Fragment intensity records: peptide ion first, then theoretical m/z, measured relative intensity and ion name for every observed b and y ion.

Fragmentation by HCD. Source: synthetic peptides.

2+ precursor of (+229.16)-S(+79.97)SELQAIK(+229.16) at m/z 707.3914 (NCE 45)
[
(376.2757) 999 (y1)
(489.3598) 310 (y2)
(560.3969) 300 (y3)
(688.4555) 110 (y4)
(397.1686) 90 (b1)
(613.2432) 70 (b3)
(801.5396) 50 (y5)
(726.3273) 20 (b4)
(1017.6142) 20 (y7)
]

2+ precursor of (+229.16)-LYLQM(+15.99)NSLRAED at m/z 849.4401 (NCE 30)
[
(343.2543) 999 (b1)
(782.9214) 579 (b11^2+)
(506.3176) 559 (b2)
(619.4017) 410 (b3)
(747.4603) 290 (b4)
(804.3846) 140 (y7)
(682.8815) 130 (b9^2+)
(490.2256) 110 (y4)
(1355.6260) 100 (y11)
(690.3417) 90 (y6)
(1192.5626) 80 (y10)
(603.3097) 70 (y5)
(894.4957) 60 (b5)
(334.1245) 50 (y3)
(1079.4786) 40 (y9)
(263.0874) 30 (y2)
(951.4200) 30 (y8)
(1008.5386) 30 (b6)
(1095.5706) 30 (b7)
]

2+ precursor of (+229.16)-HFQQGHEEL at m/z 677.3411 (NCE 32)
[
(547.2725) 999 (b7^2+)
(611.7938) 899 (b8^2+)
(482.7512) 729 (b6^2+)
(827.4362) 430 (b5)
(770.4147) 250 (b4)
(642.3561) 190 (b3)
(367.2291) 130 (b1)
(514.2975) 110 (b2)
(414.2217) 100 (b5^2+)
(527.2460) 90 (y4)
(584.2675) 90 (y5)
(964.4951) 80 (b6)
(132.1019) 40 (y1)
(712.3260) 40 (y6)
(987.4531) 40 (y8)
(385.7110) 30 (b4^2+)
]

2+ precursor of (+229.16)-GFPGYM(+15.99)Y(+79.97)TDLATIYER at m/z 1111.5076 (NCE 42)
[
(287.1917) 999 (b1)
(434.2601) 739 (b2)
(175.1190) 529 (y1)
(865.4778) 440 (y7)
(588.3343) 200 (b4)
(751.3976) 190 (b5)
(752.3937) 190 (y6)
(467.2249) 160 (y3)
(980.5048) 160 (y8)
(580.3090) 140 (y4)
(304.1616) 110 (y2)
(681.3566) 100 (y5)
(898.4330) 40 (b6)
(531.3129) 30 (b3)
(1081.5524) 20 (y9)
]

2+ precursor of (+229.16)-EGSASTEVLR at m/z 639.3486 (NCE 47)
[
(175.1190) 999 (y1)
(891.4257) 250 (b7)
(387.2714) 230 (y3)
(503.2663) 220 (b3)
(359.2128) 210 (b1)
(574.3034) 200 (b4)
(661.3354) 200 (b5)
(762.3831) 150 (b6)
(288.2030) 120 (y2)
(919.4843) 100 (y9)
(416.2343) 90 (b2)
(516.3140) 40 (y4)
(617.3617) 30 (y5)
(704.3937) 30 (y6)
(775.4308) 20 (y7)
(862.4629) 20 (y8)
(990.4941) 20 (b8)
]

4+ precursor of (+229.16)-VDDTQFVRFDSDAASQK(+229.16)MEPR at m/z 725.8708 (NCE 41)
[
(272.1717) 999 (y2)
(175.1190) 380 (y1)
(559.2925) 280 (b3)
(827.8992) 170 (b12^2+)
(788.3987) 150 (b5)
(444.2656) 140 (b2)
(623.8424) 130 (y9^2+)
(726.8697) 110 (b10^2+)
(781.3969) 90 (y18^3+)
(329.2386) 70 (b1)
(660.3402) 70 (b4)
(724.8719) 70 (y11^2+)
(935.4672) 60 (b6)
(790.4094) 50 (b17^3+)
(782.3854) 40 (y12^2+)
(863.4177) 40 (b13^2+)
(877.1038) 40 (b19^3+)
(445.2600) 30 (y5^2+)
(532.2548) 30 (y4)
(595.8220) 30 (b8^2+)
(770.3857) 30 (b11^2+)
(855.9196) 30 (y13^2+)
(401.2143) 20 (y3)
(552.8053) 20 (y7^2+)
(588.3239) 20 (y8^2+)
(898.9363) 20 (b14^2+)
(1034.5356) 20 (b7)
(834.0896) 10 (b18^3+)
]

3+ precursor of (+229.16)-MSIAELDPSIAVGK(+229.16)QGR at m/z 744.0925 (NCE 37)
[
(621.3800) 999 (y10^2+)
(989.5175) 357 (b7)
(761.4065) 157 (b5)
(361.2107) 100 (b1)
(448.2427) 100 (b2)
(561.3268) 100 (b3)
(632.3639) 100 (b4)
(944.5839) 86 (y7)
(774.4783) 71 (y5)
(175.1190) 57 (y1)
(1241.7527) 57 (y10)
(873.5468) 43 (y6)
(936.0392) 43 (b14^2+)
(472.7956) 29 (y7^2+)
(529.3376) 29 (y8^2+)
(735.4355) 29 (y12^2+)
(360.1990) 14 (y3)
(437.2770) 14 (y6^2+)
(572.8536) 14 (y9^2+)
(835.4753) 14 (y14^2+)
(935.5334) 14 (y16^2+)
(1028.5792) 14 (b16^2+)
(1057.6680) 14 (y8)
(1144.7000) 14 (y9)
]

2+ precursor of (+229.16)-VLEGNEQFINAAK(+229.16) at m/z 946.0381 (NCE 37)
[
(329.2386) 999 (b1)
(376.2757) 629 (y1)
(442.3227) 460 (b2)
(632.3929) 410 (y4)
(447.3128) 400 (y2)
(571.3653) 400 (b3)
(518.3500) 290 (y3)
(999.5308) 240 (b7)
(871.4723) 190 (b6)
(742.4297) 160 (b5)
(745.4769) 160 (y5)
(1146.5992) 160 (b8)
(628.3867) 120 (b4)
(892.5453) 120 (y6)
(1259.6833) 70 (b9)
(1320.7109) 70 (y10)
(1020.6039) 60 (y7)
(1373.7262) 60 (b10)
(1562.8376) 40 (y12)
(1149.6465) 30 (y8)
(1444.7633) 30 (b11)
(1449.7535) 30 (y11)
(1263.6895) 20 (y9)
(1515.8004) 20 (b12)
]